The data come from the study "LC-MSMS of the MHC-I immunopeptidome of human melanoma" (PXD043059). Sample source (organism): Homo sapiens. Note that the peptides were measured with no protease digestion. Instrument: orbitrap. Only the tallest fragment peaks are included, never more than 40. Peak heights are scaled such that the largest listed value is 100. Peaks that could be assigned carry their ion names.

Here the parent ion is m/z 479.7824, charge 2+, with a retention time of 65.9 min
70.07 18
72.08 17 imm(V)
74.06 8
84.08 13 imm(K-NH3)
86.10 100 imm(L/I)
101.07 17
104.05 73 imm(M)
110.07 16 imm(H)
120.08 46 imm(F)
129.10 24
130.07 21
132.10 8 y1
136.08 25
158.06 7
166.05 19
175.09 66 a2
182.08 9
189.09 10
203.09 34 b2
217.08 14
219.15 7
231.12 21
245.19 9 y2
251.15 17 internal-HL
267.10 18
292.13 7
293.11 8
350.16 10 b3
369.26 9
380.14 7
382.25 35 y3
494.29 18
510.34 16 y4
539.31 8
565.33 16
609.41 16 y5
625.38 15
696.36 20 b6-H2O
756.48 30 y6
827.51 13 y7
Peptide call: MAFVKHLL
Confidence in the match: confident, 99%
Monoisotopic mass: 957.5470 Da; Share of listed intensity explained: 64%; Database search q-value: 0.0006; Protein: Down syndrome critical region protein 8 (DSCR8, Q96T75); Protein's organism: Homo sapiens; Precursor neutral mass: 957.550 Da